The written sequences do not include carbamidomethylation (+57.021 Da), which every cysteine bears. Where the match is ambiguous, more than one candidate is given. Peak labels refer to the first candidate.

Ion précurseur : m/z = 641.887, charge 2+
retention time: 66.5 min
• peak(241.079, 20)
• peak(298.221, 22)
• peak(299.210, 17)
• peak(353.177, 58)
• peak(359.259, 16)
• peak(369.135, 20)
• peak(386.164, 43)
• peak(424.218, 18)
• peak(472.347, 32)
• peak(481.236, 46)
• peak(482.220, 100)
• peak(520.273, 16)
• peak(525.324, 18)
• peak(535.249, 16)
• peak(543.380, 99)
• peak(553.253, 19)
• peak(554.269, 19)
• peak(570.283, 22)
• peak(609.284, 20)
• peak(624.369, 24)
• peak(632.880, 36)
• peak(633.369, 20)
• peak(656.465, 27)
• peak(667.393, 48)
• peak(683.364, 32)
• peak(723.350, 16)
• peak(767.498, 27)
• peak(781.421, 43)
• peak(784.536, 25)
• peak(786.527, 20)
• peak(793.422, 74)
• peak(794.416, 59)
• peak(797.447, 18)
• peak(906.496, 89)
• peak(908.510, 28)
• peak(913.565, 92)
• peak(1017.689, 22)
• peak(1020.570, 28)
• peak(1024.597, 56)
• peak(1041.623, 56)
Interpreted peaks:
359.259,y(3)
472.347,y(4)
543.380,y(5)
656.465,y(6)
784.536,y(7)
913.565,y(8)
1041.623,y(9)
767.498,y(7)-NH3
1024.597,y(9)-NH3
353.177,b(3)-NH3
481.236,b(4)-H2O
482.220,b(4)-NH3
609.284,b(5)-H2O
723.350,b(6)-NH3
793.422,b(7)-H2O
906.496,b(8)-H2O
1020.570,b(9)-NH3
632.880,p-H2O++
633.369,p-NH3++
386.164,QEQ internal
Peptide candidates:
1. QLQEQIALLVK (prob. 0.99)
Modifications: none
Calculated mass: 1281.7656 Da
Backbone bonds with an ion: 7 of 10
From protein: M-phase inducer phosphatase 3 (CDC25C, A5D7P0)
Measured neutral mass: 1281.759 Da
Order taken from the database: Q1-L2, L9-K11

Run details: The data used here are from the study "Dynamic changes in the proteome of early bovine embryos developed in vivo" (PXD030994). Material from Bos taurus was analysed. Embryo pools lysed, reduced, alkylated and Trypsin/LysC digested with PreOmics iST kit; one embryo-equivalent (~300 ng) on Aurora C18 nanoLC column, 120 min gradient, timsTOF Pro DDA-PASEF; spectral counting quantification. Experimental condition: strain: Holstein (donor dams); material: pooled embryos; setting: developed in vivo; time: blastocyst. Proteins were cut into peptides with trypsin. The experiment used timsTOF Pro as its mass spectrometer.